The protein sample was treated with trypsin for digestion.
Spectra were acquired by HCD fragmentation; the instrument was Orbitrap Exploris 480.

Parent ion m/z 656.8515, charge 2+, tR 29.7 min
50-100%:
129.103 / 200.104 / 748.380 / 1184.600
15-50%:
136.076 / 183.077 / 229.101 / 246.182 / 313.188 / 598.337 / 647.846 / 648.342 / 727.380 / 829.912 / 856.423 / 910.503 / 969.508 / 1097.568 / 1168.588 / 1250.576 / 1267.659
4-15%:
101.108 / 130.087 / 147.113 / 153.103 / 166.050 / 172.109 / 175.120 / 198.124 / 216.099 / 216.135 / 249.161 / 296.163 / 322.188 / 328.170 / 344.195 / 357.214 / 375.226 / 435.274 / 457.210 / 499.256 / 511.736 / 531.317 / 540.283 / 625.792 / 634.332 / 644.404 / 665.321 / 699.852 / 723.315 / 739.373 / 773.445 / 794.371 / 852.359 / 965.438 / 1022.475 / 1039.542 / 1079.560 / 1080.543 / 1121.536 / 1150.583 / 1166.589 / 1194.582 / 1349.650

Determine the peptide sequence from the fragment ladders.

Precursor record: m/z 656.8515 | charge 2+ | neutral mass 1311.688 Da.

The y series is read from the C-terminus and starts from water plus a proton (19.018):
y1 175.120: +156.102 = R
y2 322.188: +147.068 = F
y3 435.274: +113.086 = L/I
y4 598.337: +163.063 = Y
y5 727.380: +129.043 = E
y6 856.423: +129.043 = E
y7 969.508: +113.085 = L/I
y8 1097.568: +128.060 = Q
y9 1184.600: +87.032 = S
Spacing between the final y ion and MH+: 128.10 = K

b ladder as read from the N-terminus, with a proton (1.007) as the base:
b2 216.135: +215.128 = a gap (could be K + S, in either order)
b3 344.195: +128.060 = Q

The matching peptide is KSQLEEYLFR; 1311.682 Da is its calculated mass. Note that the steps do not separate L from I.

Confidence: 99%
Fragment ions: 175.120 is y1; 322.188 is y2; 435.274 is y3; 598.337 is y4; 727.380 is y5; 856.423 is y6; 969.508 is y7; 1097.568 is y8; 1184.600 is y9; 216.135 is b2; 344.195 is b3; 1079.560 is y8-H2O; 1080.543 is y8-NH3; 540.283 is y8-H2O++; 1166.589 is y9-H2O; 198.124 is b2-H2O; 101.108 is a1; 647.846 is prec-H2O++; 648.342 is prec-NH3++; 136.076 is imm(Y)
Likely also present: AQLYPMVEEHELGVEVK (3+, m/z 657.67): 147.113 is y1; 200.104 is b2; 246.182 is y2; 313.188 is b3; 375.226 is y3; 531.317 is y5; 644.404 is y6; 773.445 is y7; 910.503 is y8; 1039.542 is y9; 1168.588 is y10; 1267.659 is y11